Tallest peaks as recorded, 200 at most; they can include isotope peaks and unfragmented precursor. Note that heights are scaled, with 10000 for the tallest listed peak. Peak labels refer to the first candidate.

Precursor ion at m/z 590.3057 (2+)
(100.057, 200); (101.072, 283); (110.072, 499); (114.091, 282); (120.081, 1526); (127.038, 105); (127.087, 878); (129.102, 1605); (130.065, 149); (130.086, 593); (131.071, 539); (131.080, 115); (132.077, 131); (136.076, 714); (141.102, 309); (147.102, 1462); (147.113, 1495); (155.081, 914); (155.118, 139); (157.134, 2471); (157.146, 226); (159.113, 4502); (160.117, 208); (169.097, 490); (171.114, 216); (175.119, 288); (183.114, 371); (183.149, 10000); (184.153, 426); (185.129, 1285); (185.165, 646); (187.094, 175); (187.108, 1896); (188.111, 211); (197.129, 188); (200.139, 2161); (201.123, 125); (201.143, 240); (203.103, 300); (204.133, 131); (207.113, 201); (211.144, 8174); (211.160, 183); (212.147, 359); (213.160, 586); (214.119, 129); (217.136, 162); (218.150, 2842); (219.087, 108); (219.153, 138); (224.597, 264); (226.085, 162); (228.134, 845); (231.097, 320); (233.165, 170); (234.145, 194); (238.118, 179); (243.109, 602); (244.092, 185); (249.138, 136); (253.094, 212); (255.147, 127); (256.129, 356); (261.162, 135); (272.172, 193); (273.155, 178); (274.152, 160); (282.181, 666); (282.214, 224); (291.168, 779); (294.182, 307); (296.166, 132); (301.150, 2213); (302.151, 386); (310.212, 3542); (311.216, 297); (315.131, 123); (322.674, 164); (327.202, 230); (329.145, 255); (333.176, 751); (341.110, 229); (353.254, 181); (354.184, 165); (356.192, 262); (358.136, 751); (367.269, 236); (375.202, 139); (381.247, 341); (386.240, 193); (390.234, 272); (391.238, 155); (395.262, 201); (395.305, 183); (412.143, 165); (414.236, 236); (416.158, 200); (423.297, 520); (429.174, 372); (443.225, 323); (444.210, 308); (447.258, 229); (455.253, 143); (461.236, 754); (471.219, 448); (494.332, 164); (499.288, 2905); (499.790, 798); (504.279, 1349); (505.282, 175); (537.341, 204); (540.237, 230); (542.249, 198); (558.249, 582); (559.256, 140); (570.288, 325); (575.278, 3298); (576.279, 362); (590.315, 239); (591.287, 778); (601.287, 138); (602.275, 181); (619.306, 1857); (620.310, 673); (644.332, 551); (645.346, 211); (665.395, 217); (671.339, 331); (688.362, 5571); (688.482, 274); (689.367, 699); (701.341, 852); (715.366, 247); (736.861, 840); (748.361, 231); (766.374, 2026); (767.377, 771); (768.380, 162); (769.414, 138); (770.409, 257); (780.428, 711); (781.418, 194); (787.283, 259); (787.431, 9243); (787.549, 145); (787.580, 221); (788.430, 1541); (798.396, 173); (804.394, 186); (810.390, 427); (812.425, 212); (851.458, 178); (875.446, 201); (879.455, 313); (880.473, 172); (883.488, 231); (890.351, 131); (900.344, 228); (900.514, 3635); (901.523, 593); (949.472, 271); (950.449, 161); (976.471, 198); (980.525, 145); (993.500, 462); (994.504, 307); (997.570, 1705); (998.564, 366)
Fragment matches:
  147.113 y1 +K
  234.145 y2 +S
  291.168 y3 +G
  390.234 y4 +V
  447.258 y5 +G
  504.279 y6 +G
  619.306 y7 +N(+0.98)
  766.374 y8 +F
  879.455 y9 +L
  993.500 y10 +N
  187.108 b2 +SV
  301.150 b3 +N
  414.236 b4 +L
  129.102 y1-H2O
  130.086 y1-NH3
  602.275 y7-NH3
  748.361 y8-H2O
  976.471 y10-NH3
  169.097 b2-H2O
  159.113 a2
  273.155 a3
  386.240 a4
  120.081 immonium F
  160.117 a2 isotope
  188.111 b2 isotope
  302.151 b3 isotope
  391.238 y4 isotope
  505.282 y6 isotope
  620.310 y7 isotope
  767.377 y8 isotope
  768.380 y8 2nd isotope
  994.504 y10 isotope
Top hit: SVNLFN(+0.98)GGVGSK (prob. 0.99)
Elemental formula: C51H82N14O18
Monoisotopic mass: 1178.5932 Da
Intensity explained: 21%
Taxon: Chlamydomonas reinhardtii

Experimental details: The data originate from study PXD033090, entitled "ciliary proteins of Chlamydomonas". In terms of species, the sample is from Chlamydomonas reinhardtii. The digestion used trypsin. Mass spectrometer: Q Exactive HF. Fragmentation method: HCD.